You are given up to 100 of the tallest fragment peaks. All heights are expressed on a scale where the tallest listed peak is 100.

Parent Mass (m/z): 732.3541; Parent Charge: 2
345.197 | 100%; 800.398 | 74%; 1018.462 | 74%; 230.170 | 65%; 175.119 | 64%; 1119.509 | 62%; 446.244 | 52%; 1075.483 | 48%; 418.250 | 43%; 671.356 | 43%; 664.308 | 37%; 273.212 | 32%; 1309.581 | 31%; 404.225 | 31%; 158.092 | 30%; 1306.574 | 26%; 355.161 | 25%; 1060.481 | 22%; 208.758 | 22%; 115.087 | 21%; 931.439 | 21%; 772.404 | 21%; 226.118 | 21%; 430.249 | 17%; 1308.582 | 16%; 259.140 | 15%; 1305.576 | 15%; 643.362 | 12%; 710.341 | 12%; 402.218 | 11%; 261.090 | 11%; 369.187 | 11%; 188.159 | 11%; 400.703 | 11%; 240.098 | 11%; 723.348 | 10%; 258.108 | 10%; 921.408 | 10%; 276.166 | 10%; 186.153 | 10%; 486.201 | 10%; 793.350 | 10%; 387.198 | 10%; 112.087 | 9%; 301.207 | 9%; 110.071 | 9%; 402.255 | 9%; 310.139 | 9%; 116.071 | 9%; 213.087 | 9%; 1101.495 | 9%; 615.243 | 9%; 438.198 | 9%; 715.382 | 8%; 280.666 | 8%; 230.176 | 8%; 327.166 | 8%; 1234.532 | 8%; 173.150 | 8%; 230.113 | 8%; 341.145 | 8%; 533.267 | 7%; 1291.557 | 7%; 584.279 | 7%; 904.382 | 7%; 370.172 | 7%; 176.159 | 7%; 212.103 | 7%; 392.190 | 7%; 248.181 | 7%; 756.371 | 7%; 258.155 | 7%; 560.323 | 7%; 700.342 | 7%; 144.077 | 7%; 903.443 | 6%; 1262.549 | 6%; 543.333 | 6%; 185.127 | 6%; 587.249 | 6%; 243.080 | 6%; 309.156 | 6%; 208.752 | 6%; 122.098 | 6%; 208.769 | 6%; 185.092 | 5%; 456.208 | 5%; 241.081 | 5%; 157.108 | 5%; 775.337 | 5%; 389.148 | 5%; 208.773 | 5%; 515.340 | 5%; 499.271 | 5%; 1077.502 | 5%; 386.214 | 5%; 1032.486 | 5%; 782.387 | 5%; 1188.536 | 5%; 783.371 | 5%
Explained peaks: 112.087: imm. R-NH3 | 157.108: y1-H2O+ | 158.092: y1-NH3+ | 175.119: y1+ | 212.103: int QT-H2O | 226.118: int PQ | 230.113: int QT | 230.170: whole tag | 240.098: int QE-H2O | 243.080: int EM-H2O | 258.108: int QE | 258.155: y2-H2O+ | 259.140: y2-NH3+ | 261.090: int EM | 276.166: y2+ | 309.156: int TPQ-H2O | 327.166: int TPQ | 345.197: b1+ | 355.161: int PQE | 386.214: y3-H2O+ | 387.198: y3-NH3+ | 389.148: int QEM | 404.225: y3+ | 418.250: a2+ | 446.244: b2+ | 456.208: int TPQE | 486.201: int PQEM | 533.267: y4+ | 615.243: int PQEME | 643.362: a4+ | 664.308: y5+ | 671.356: b4+ | 723.348: parent-H2O++ | 772.404: a5+ | 775.337: y6-H2O+ | 782.387: b5-H2O+ | 783.371: b5-NH3+ | 793.350: y6+ | 800.398: b5+ | 903.443: a6+ | 904.382: y7-NH3+ | 921.408: y7+ | 931.439: b6+ | 1018.462: y8+ | 1032.486: a7+ | 1060.481: b7+ | 1101.495: y9-H2O+ | 1119.509: y9+ | 1188.536: b8+
Candidates:
* [TMT6plex]-DTPQEMEQTR [almost certain]
Modifications: a TMT 6/10/11-plex tag on the N-terminus; Elemental formula: C56[13C]4H99N16[15N]O23S; Calculated mass: 1462.6925 Da; Precursor error: +0.8 ppm; Intensity explained: 66%; Order taken from the database: none

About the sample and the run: Source organism: Homo sapiens. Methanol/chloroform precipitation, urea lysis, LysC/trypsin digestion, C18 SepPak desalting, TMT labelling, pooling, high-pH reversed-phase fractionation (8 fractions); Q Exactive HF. The sample: run type: fraction series; material: cells; fraction: 1. Proteins were cut into peptides with trypsin. Instrument and fragmentation method: Q Exactive HF, HCD.